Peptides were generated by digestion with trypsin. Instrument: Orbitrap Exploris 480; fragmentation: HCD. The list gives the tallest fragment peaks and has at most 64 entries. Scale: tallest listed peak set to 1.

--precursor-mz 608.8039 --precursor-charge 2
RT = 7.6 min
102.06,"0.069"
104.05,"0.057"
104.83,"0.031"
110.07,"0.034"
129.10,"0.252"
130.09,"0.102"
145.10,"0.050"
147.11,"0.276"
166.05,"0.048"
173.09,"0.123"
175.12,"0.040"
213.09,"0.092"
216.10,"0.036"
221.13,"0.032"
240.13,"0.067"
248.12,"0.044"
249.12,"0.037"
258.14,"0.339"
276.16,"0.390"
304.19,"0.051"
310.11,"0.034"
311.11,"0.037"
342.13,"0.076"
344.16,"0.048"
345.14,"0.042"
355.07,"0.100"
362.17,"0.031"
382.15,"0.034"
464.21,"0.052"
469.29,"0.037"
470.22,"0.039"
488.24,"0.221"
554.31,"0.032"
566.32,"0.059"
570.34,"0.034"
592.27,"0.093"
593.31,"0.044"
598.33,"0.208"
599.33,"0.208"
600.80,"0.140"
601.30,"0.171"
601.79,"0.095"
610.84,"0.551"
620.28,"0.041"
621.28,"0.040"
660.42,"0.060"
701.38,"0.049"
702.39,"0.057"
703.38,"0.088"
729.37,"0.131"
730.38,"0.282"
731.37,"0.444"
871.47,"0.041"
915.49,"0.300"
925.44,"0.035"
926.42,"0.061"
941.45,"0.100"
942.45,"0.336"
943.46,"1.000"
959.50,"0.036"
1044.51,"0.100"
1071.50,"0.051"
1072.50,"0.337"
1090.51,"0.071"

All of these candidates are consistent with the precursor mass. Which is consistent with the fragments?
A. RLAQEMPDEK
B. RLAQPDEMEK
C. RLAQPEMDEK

Chosen: A (RLAQEMPDEK). Compare the matched b and y ions: 7 for A, 4 for B and 4 for C.

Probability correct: 0.99
Peak labels:
* 102.06 = E immonium
* 104.05 = M immonium
* 129.10 = y1-H2O
* 130.09 = y1-NH3
* 147.11 = y1
* 258.14 = y2-H2O
* 276.16 = y2
* 342.13 = internal PDE
* 469.29 = b4
* 470.22 = y4-H2O
* 488.24 = y4
* 570.34 = a5
* 598.33 = b5
* 701.38 = a6
* 729.37 = b6
* 941.45 = b8